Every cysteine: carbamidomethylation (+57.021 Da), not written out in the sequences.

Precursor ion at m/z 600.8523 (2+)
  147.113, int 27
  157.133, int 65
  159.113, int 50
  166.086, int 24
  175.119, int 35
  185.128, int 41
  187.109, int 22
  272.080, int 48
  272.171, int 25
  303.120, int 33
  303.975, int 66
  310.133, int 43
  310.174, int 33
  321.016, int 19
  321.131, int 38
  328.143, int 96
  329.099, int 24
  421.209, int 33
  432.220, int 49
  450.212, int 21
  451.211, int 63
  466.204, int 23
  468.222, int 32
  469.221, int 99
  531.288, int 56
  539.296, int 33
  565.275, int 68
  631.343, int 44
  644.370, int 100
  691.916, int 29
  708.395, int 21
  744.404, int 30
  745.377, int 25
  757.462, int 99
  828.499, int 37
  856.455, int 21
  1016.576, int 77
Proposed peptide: ALSTAILVGEAR
Estimated probability: 99%
Mods: none; Elemental formula: C52H93N15O17; Theoretical neutral mass: 1199.6874 Da; Mass error: +2.2 ppm; Matched intensity: 34%; Backbone bonds with an ion: 7 of 11; Protein's organism: Danio rerio; Observed mass: 1199.690 Da; Peptide ends: one end was not made by the enzyme
Peak identities:
  147.113, int 27 "unassigned"
  157.133, int 65 "a2"
  159.113, int 50 "unassigned"
  166.086, int 24 "unassigned"
  175.119, int 35 "y1"
  185.128, int 41 "b2"
  187.109, int 22 "unassigned"
  272.080, int 48 "unassigned"
  272.171, int 25 "unassigned"
  303.120, int 33 "unassigned"
  303.975, int 66 "unassigned"
  310.133, int 43 "unassigned"
  310.174, int 33 "unassigned"
  321.016, int 19 "unassigned"
  321.131, int 38 "unassigned"
  328.143, int 96 "unassigned"
  329.099, int 24 "unassigned"
  421.209, int 33 "unassigned"
  432.220, int 49 "y4"
  450.212, int 21 "unassigned"
  451.211, int 63 "unassigned"
  466.204, int 23 "unassigned"
  468.222, int 32 "unassigned"
  469.221, int 99 "unassigned"
  531.288, int 56 "y5"
  539.296, int 33 "unassigned"
  565.275, int 68 "unassigned"
  631.343, int 44 "unassigned"
  644.370, int 100 "y6"
  691.916, int 29 "unassigned"
  708.395, int 21 "unassigned"
  744.404, int 30 "unassigned"
  745.377, int 25 "unassigned"
  757.462, int 99 "y7"
  828.499, int 37 "y8"
  856.455, int 21 "unassigned"
  1016.576, int 77 "y10"

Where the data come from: The biological source of the sample is Danio rerio. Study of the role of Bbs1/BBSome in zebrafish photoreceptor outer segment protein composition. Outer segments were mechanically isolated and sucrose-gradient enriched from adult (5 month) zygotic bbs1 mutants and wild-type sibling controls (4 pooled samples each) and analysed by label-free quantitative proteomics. Sample details: material: photoreceptor outer segments (retina); genotype: bbs1 knockout; time: adult, 5 months; extract: sucrose gradient enriched outer segments. For digestion, trypsin was used. For these measurements the instrument was Q Exactive HF and fragmentation was done by HCD.